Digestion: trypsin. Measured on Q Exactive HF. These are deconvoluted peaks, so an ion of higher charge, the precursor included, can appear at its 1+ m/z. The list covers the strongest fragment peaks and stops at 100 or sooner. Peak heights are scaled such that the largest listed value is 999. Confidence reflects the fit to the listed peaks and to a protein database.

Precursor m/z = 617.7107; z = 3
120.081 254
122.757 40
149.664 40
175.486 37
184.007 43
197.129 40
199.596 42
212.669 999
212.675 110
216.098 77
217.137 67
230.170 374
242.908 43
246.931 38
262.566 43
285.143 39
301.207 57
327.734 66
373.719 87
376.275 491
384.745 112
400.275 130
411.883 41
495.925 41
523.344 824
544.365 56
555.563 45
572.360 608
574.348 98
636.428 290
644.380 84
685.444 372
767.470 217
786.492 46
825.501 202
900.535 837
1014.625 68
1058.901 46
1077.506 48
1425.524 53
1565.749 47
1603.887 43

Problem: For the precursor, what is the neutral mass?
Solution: Evaluating 3 × (m/z − 1.00728) gives 1850.110 Da.

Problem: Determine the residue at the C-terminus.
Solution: Lysine, symbol K.

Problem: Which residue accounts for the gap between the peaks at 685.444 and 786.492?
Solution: The distance between the peaks is 101.048, which fits the residue mass of threonine (T), 101.048.

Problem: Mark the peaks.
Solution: 376.28 y1 | 523.34 y2 | 636.43 y3 | 767.47 y4 | 301.21 b1 | 400.28 b2 | 572.36 b4 | 685.44 b5 | 786.49 b6 | 900.54 b8 | 825.50 b7-H2O | 544.37 a4 | 216.10 int(TGG) | 120.08 imm(F) | 230.17 tag ion

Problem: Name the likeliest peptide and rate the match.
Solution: [TMT6plex]-AVTALTGGIAMLFK[TMT6plex]
Certainty: high, 99%
Competing matches: none found

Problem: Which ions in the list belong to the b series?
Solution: b1, b2, b4, b5, b6 and b8.